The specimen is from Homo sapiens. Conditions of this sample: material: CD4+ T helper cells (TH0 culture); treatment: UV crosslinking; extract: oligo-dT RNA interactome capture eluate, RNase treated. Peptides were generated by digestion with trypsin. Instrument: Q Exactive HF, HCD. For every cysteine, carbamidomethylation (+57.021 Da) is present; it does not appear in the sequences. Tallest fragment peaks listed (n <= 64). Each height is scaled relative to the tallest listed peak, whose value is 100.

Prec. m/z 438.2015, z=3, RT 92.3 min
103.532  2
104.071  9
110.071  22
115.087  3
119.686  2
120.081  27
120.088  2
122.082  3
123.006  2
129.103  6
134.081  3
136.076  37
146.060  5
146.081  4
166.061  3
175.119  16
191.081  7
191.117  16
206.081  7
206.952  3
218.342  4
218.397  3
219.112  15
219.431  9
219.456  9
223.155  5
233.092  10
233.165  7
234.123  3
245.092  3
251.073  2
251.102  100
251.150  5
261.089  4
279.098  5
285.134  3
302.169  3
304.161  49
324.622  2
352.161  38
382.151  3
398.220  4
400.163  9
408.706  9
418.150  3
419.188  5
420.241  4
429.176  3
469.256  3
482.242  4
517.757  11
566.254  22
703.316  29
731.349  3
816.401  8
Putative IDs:
- DYAFIHFDER: very strong
Mods: none
Molecular formula: C61H81N15O18
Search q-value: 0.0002
Source protein: Heterogeneous nuclear ribonucleoprotein Q (SYNCRIP, O60506)
Protein's organism: Homo sapiens
Observed mass: 1311.583 Da
Fragment assignments:
103.532  2 "none"
104.071  9 "none"
110.071  22 "imm. H"
115.087  3 "none"
119.686  2 "none"
120.081  27 "imm. F"
120.088  2 "none"
122.082  3 "none"
123.006  2 "none"
129.103  6 "none"
134.081  3 "none"
136.076  37 "imm. Y"
146.060  5 "none"
146.081  4 "none"
166.061  3 "none"
175.119  16 "y1"
191.081  7 "none"
191.117  16 "internal-AF-CO"
206.081  7 "none"
206.952  3 "none"
218.342  4 "none"
218.397  3 "none"
219.112  15 "internal-AF"
219.431  9 "none"
219.456  9 "none"
223.155  5 "internal-IH-CO"
233.092  10 "none"
233.165  7 "none"
234.123  3 "none"
245.092  3 "none"
251.073  2 "none"
251.102  100 "a2"
251.150  5 "internal-IH"
261.089  4 "b2-H2O"
279.098  5 "b2"
285.134  3 "internal-HF"
302.169  3 "none"
304.161  49 "y2"
324.622  2 "none"
352.161  38 "y5²⁺"
382.151  3 "none"
398.220  4 "internal-FIH"
400.163  9 "internal-HFD"
408.706  9 "y6²⁺"
418.150  3 "none"
419.188  5 "y3"
420.241  4 "none"
429.176  3 "none"
469.256  3 "internal-AFIH"
482.242  4 "y7²⁺"
517.757  11 "y8²⁺"
566.254  22 "y4"
703.316  29 "y5"
731.349  3 "none"
816.401  8 "y6"